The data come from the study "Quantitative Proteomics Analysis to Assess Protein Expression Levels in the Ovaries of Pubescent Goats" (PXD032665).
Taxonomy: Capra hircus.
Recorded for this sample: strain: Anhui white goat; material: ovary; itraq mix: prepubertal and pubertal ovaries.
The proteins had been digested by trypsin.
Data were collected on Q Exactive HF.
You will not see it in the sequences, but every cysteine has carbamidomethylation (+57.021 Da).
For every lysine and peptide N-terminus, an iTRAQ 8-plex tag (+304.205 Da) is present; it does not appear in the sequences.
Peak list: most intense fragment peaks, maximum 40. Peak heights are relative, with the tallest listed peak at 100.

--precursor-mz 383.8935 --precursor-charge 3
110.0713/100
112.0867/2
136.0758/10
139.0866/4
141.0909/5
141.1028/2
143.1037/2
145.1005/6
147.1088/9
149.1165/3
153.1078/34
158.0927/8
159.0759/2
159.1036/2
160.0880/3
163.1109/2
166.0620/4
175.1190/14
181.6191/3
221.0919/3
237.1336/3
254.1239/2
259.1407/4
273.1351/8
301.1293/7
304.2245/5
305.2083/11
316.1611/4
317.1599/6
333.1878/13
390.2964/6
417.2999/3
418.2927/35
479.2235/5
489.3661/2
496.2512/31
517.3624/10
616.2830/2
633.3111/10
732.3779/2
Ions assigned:
mz,ion
110.0713,imm. H
112.0867,imm. R-NH3
136.0758,imm. Y
158.0927,y1-NH3
159.0759,int. GT
175.1190,y1
221.0919,int. YG
237.1336,int. VH
259.1407,y2-NH3
273.1351,int. HY-CO
301.1293,int. HY
316.1611,y3-NH3
317.1599,y5²⁺
333.1878,y3
418.2927,b1
479.2235,y4-NH3
489.3661,a2
496.2512,y4
517.3624,b2
616.2830,y5-NH3
633.3111,y5
732.3779,y6
Assignment: IVHYGTR 0.99
Mods: only the fixed ones | Error: -1.9 ppm | Explained intensity: 73% | Bonds covered: 5 of 6 | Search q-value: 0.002 | Precursor neutral mass: 1148.659 Da